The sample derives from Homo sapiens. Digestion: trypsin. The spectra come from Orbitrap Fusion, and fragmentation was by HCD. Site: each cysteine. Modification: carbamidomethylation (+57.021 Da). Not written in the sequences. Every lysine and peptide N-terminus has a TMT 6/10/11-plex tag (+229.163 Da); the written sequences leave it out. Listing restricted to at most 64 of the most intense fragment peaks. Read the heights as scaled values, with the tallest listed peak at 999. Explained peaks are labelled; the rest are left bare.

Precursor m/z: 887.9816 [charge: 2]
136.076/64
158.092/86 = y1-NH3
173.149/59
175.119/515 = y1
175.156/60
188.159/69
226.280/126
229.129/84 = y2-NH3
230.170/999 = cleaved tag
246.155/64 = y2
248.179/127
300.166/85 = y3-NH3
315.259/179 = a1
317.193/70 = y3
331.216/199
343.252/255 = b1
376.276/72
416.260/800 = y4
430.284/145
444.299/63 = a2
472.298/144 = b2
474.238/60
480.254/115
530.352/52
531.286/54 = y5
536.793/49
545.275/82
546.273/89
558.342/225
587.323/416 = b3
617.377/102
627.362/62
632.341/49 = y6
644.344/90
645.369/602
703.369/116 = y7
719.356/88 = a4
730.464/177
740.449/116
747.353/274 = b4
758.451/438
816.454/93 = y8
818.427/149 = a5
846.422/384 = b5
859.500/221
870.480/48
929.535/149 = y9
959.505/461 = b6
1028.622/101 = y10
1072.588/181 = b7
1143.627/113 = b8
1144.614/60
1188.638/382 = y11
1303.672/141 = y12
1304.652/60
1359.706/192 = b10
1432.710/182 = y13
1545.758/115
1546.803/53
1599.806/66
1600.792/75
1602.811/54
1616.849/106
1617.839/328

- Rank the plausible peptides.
  LEDCVLLATDVAAR
Probability: 99%

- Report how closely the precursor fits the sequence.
  The m/z should be 887.9822 in theory, so the error is -0.6 ppm.

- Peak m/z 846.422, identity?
  You are looking at b5 at m/z 846.422, which corresponds to the first 5 residues (LEDCV), charge 1+.

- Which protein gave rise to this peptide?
  ATP-dependent RNA helicase DDX24 (DDX24, Q9GZR7), residues 636 to 649.

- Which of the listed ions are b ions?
  b1, b2, b3, b4, b5, b6, b7, b8 and b10.